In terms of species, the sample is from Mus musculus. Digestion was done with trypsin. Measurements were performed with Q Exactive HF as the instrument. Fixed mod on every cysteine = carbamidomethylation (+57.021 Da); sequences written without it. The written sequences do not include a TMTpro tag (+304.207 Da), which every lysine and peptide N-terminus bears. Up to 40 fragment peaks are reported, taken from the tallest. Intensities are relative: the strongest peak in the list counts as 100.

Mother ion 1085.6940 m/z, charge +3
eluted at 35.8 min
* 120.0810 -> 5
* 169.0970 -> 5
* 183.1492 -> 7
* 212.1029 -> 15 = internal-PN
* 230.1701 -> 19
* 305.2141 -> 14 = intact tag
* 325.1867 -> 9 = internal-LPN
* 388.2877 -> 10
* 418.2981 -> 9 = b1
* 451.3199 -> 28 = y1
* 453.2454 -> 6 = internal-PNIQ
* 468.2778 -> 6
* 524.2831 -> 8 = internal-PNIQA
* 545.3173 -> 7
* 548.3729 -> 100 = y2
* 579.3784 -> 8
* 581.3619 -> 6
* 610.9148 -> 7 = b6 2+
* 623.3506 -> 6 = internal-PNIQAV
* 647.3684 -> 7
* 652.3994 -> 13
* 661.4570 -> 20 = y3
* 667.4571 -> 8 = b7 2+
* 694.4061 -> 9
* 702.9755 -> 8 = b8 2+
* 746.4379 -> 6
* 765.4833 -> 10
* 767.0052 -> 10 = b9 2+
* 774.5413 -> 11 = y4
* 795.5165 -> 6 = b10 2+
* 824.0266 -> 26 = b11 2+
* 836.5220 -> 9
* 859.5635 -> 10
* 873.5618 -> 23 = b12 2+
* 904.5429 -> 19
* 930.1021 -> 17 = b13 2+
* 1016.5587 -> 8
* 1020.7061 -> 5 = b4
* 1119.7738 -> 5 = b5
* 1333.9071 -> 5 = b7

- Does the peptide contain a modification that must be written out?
  No modification to report.

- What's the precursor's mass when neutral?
  A neutral mass of 3254.060 Da follows from (m/z − 1.00728) × 3.

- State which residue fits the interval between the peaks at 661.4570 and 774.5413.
  Subtraction gives 113.0843, which matches the residue mass of leucine or isoleucine (L/I) (113.0841).

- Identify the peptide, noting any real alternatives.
  LLGKVTIAQGGVLPNIQAVLLPK
Confidence: 99%

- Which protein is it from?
  Histone H2A type 2-A (Hist2h2aa1, Q6GSS7), residues 97 to 119 (not unique: other genes encoding it, 1).

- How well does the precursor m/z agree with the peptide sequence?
  A theoretical m/z of 1085.6965 puts the error at -2.3 ppm.